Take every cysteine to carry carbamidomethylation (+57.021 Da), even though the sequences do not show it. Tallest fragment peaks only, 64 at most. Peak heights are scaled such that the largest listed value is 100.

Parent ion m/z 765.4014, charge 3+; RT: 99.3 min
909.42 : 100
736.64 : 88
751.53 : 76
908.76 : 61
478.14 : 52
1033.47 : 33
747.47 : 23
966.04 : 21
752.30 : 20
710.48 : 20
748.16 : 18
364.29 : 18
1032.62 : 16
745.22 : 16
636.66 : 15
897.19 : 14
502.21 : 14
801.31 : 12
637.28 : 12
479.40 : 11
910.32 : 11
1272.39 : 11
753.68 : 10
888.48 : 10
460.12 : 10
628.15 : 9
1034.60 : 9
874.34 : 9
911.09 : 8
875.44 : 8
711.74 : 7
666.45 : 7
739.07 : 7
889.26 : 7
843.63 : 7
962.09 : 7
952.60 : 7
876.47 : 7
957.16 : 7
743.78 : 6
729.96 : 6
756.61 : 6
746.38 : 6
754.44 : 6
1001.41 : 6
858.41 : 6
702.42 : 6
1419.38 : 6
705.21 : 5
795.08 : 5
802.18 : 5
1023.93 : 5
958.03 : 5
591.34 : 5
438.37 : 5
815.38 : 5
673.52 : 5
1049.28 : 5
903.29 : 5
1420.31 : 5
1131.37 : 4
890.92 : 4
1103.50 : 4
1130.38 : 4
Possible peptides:
1. VEGSEPTTPFNLFIGNLNPNK[+6.0201] (prob. 90%)
Formula: C97[13C]6H158N26O33
Precursor error: +6.0 ppm
Backbone bonds with an ion: 9 of 20
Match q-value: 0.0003
Protein: Nucleolin (Ncl, P09405)
Position in protein: 300-320
Organism: Mus musculus
Interpreted peaks: b17++ 909.42 | y4 478.14 | y19++ 1033.47 | y13++ 747.47 | b18++ 966.04 | b13++ 710.48 | y3 364.29 | y7-NH3 745.22 | b12++ 636.66 | y16++ 897.19 | b5 502.21 | b8 801.31 | b12 1272.39 | y16-NH3++ or y16-H2O++ 888.48 | y4-H2O 460.12 | b12-H2O++ or b12-NH3++ 628.15 | y7-NH3 isotope 746.38 | y8-NH3 858.41 | y6 705.21 | b8 isotope 802.18 | y5 591.34 | y8++ 438.37

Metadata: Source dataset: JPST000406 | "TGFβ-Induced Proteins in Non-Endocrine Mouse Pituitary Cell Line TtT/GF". Sample source (organism): Mus musculus. Sample details: strain: TtT/GF; material: cultured cells; silac mix: vehicle (light) and SB431542 TGFβ receptor I inhibitor (heavy); fraction: fraction 3. Peptides were generated by digestion with trypsin. Note that the instrument was LTQ Orbitrap. Low-resolution MS/MS; allow 0.5 m/z on fragment masses.